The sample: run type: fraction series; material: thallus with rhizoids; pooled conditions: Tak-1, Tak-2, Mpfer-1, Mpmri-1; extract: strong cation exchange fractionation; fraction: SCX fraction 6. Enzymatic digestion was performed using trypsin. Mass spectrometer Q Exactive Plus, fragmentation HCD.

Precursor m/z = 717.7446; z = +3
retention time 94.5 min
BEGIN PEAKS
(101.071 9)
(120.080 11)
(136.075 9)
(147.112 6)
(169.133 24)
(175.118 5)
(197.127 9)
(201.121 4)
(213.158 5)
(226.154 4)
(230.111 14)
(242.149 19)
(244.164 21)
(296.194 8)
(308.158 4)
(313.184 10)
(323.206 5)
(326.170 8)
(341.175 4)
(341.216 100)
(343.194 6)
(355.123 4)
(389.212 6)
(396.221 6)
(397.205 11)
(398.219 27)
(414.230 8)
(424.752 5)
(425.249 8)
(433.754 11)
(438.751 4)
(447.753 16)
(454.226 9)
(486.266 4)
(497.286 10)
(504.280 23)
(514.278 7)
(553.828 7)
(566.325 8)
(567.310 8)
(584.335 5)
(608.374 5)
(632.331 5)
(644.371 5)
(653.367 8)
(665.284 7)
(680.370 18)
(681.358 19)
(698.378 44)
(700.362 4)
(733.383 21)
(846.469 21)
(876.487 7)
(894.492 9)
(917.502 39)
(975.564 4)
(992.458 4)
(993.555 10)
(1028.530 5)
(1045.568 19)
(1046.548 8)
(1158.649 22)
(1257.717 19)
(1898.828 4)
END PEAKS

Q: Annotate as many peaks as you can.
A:
ion	m/z
y1	147.112
y2	244.164
y3	341.216
y4	504.280
y5	632.331
y6	733.383
y7	846.469
y8	917.502
y9	1045.568
y10	1158.649
y11	1257.717
b2	230.111
b3	343.194
b4	414.230
b6	584.335
b7	698.378
b9	894.492
b10	993.555
y2-H2O	226.154
y3-H2O	323.206
y4-H2O	486.266
y5-NH3 2+	308.158
y9-NH3	1028.530
y9-H2O 2+	514.278
b3-NH3	326.170
b4-H2O	396.221
b4-NH3	397.205
b5-NH3	454.226
b6-H2O	566.325
b6-NH3	567.310
b7-H2O	680.370
b7-NH3	681.358
b9-H2O	876.487
b10-H2O	975.564
a1	101.071
internal-PV-CO	169.133
internal-PV	197.127
internal-VI	213.158
internal-IQ	242.149
internal-PVV	296.194
internal-IQA	313.184
internal-PVVIQA	608.374
Y immonium	136.075

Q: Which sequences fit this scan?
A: QTLAGLNPVVIQALTQYPPK
Confidence: 99%

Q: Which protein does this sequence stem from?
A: Lipoxygenase (AXG93_223s1240, A0A176W5H8), residues 477 to 496 (shared; other genes: 1).